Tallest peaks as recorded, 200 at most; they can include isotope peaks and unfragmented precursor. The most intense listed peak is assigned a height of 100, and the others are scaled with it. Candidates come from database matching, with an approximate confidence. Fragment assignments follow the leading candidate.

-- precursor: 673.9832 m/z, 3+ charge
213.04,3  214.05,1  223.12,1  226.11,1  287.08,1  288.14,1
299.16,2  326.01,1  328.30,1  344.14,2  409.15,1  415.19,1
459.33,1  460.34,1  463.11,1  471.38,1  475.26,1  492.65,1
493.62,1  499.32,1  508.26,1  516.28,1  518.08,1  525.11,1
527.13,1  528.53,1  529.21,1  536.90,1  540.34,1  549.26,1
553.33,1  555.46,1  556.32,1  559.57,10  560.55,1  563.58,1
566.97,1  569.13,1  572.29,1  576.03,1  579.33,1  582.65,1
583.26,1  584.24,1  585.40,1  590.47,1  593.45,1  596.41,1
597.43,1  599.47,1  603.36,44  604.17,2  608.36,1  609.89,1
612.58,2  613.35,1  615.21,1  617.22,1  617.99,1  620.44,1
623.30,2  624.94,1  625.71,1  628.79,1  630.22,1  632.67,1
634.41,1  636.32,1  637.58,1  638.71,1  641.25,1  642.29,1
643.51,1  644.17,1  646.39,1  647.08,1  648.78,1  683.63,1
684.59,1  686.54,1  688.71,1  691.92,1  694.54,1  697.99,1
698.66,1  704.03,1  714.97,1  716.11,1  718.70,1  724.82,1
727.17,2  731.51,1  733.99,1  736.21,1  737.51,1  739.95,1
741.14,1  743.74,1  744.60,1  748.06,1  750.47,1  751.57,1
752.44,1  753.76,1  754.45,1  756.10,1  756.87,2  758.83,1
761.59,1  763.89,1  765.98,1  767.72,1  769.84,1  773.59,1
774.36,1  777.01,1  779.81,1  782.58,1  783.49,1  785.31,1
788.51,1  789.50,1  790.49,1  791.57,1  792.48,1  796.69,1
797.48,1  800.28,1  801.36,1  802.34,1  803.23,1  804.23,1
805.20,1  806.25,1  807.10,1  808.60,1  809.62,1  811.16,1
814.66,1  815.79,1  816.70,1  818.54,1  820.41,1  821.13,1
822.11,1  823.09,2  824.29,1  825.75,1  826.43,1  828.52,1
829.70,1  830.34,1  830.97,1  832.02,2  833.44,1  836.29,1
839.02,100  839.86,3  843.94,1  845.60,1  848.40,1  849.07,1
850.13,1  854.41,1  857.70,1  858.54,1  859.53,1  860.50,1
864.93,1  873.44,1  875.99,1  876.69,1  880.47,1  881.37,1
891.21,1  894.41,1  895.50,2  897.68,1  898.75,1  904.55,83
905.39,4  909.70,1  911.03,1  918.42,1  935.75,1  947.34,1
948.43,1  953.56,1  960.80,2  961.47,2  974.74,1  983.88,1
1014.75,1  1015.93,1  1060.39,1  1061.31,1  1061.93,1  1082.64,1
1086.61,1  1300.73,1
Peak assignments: y5 623.30, y14^2 839.02, y14^3 559.57, y15^2 904.55, y15^3 603.36, y16^2 960.80, b2 213.04, b3 344.14, y15-18^2 895.50
Likeliest peptide: VIMPMVMHT[Formyl]EAEDVSFR [85%]
Chemical formula: C87H138N22O27S3
Calculated monoisotopic mass: 2018.9264 Da
Mass error: +0.7 ppm
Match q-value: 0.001

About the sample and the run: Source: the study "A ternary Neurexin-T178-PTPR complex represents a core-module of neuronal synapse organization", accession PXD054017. The study covers Mus musculus and Rattus norvegicus. The sample: material: brain membrane fraction; treatment: affinity purification with anti-NRX3; method: Orbitrap Elite, CID top10. For digestion, trypsin was used. Fragments were measured at unit resolution, so match them within 0.5 m/z.